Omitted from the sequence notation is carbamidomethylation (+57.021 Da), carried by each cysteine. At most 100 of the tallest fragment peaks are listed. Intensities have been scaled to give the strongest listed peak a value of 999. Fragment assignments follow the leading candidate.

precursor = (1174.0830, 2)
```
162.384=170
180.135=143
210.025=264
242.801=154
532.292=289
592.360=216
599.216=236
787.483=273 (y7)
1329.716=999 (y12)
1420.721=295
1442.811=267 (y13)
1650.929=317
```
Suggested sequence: DYSGFYATIADLQDKIQAATR (60%) / something else (40%)
Precursor neutral mass: 2346.151 Da

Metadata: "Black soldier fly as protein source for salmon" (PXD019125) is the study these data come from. Taxonomy: Salmo salar. Proteolysis: trypsin. Instrument: Q Exactive, HCD.